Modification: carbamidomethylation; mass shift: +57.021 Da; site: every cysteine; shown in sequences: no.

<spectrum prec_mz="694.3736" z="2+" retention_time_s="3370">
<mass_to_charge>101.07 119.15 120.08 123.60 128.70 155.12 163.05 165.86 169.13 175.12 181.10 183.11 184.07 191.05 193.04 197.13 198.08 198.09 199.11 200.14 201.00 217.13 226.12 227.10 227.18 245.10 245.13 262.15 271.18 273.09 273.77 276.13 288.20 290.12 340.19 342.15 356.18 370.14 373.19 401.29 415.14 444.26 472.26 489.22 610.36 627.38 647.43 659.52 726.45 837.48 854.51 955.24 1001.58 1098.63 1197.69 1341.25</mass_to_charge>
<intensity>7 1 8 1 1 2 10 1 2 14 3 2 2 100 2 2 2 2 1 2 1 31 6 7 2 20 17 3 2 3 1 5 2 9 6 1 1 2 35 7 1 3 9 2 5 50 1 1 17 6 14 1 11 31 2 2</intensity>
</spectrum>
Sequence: [+43.0058]-M[+15.9949]VPFQVPEILR (near certain)
Modified residues: carbamylation on the N-terminus and oxidation on M1; Elemental formula: C63H102N16O17S; Monoisotopic mass: 1386.7330 Da; Precursor error: -0.2 ppm; Bond coverage: 9 of 10; From protein: ATP-dependent RNA helicase DHX30 (DHX30, Q7L2E3); Species: Homo sapiens; Precursor neutral mass: 1386.733 Da
Peak labels:
* 101.07 = immonium Q
* 120.08 = immonium F
* 163.05 = a1
* 169.13 = internal VP-CO
* 175.12 = y1
* 191.05 = b1
* 197.13 = internal VP
* 199.11 = internal PE-CO
* 217.13 = internal PF-CO
* 226.12 = b2-CH4SO
* 227.10 = internal PE
* 227.18 = internal IL
* 245.13 = internal PF
* 271.18 = y2-NH3
* 276.13 = internal FQ
* 288.20 = y2
* 290.12 = b2
* 340.19 = internal PEI
* 373.19 = internal PFQ
* 401.29 = y3
* 472.26 = internal VPFQ
* 610.36 = y5-NH3
* 627.38 = y5
* 726.45 = y6
* 837.48 = y7-NH3
* 854.51 = y7
* 1001.58 = y8
* 1098.63 = y9

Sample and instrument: The sample comes from Homo sapiens. Proteins were proteolysed with trypsin. Precursor fragmentation: HCD.